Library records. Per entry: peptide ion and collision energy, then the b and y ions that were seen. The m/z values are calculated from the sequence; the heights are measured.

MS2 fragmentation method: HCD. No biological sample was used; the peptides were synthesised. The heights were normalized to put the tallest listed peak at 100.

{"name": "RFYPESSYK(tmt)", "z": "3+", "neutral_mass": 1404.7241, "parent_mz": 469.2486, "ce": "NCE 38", "mz": [270.173, 282.650, 304.177, 376.276, 467.240, 539.339, 564.293, 626.371, 693.336, 713.403, 780.367, 867.400], "intensity": [4, 1, 14, 100, 90, 48, 1, 17, 22, 13, 5, 3], "annotation": ["y_2++", "b_4++", "b_2", "y_1", "b_3", "y_2", "b_4", "y_3", "b_5", "y_4", "b_6", "b_7"]}

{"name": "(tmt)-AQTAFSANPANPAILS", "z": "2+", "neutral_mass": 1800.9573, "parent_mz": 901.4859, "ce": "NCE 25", "mz": [219.134, 332.218, 500.308, 530.314, 601.351, 614.351, 748.419, 782.441, 835.451, 906.488, 1020.531, 1188.621, 1302.664, 1470.754], "intensity": [2, 4, 63, 4, 12, 3, 20, 8, 8, 23, 100, 25, 61, 2], "annotation": ["y_2", "y_3", "y_5", "b_3", "b_4", "y_6", "b_5", "y_8", "b_6", "b_7", "b_8", "b_10", "b_11", "b_13"]}

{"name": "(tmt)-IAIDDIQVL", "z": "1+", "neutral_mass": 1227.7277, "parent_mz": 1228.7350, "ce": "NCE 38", "mz": [343.254, 414.291, 527.375, 642.402, 757.429, 870.513, 998.572, 1097.640], "intensity": [46, 60, 19, 31, 100, 14, 15, 1], "annotation": ["b_1", "b_2", "b_3", "b_4", "b_5", "b_6", "b_7", "b_8"]}

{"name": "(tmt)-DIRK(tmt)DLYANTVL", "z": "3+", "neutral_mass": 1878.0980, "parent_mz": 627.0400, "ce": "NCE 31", "mz": [132.102, 231.170, 345.197, 517.298, 543.837, 600.379, 681.911, 717.429, 767.961, 774.451, 824.975, 874.509], "intensity": [23, 21, 72, 10, 64, 8, 10, 13, 54, 51, 100, 21], "annotation": ["y_1", "y_2", "b_1", "y_5", "b_5++", "b_6++", "b_7++", "b_8++", "y_11++", "b_9++", "b_10++", "b_11++"]}